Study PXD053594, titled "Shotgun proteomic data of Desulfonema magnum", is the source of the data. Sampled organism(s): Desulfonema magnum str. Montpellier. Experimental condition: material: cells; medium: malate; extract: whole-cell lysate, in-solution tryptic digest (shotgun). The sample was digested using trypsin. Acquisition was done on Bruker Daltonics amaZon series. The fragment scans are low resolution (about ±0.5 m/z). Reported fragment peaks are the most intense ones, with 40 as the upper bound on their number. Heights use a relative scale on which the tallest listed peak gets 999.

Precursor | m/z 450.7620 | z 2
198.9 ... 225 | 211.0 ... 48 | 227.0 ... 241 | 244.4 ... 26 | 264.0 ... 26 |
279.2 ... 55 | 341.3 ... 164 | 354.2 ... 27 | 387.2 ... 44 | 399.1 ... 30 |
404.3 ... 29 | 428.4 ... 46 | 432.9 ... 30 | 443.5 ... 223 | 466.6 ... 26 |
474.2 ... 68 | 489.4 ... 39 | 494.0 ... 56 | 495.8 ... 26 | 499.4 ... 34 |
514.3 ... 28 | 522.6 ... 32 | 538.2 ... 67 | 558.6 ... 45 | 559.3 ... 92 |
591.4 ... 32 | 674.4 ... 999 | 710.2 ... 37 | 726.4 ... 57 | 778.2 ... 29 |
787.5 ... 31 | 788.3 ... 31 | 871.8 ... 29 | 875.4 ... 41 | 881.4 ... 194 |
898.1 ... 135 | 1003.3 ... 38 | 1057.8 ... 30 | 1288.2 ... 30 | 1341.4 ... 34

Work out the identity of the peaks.
227.0	b2
387.2	y3
399.1	b4
514.3	b5
559.3	y5
674.4	y6
726.4	b7
787.5	y7

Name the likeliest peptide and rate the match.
{"ILDGDVIR": "99%"}

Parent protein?
Dihydroxy-acid dehydratase (ilvD, A0A975BHA7), residues 356 to 363.

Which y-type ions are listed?
y3, y5, y6 and y7.

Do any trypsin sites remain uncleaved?
None present.

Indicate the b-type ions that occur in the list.
b2, b4, b5 and b7.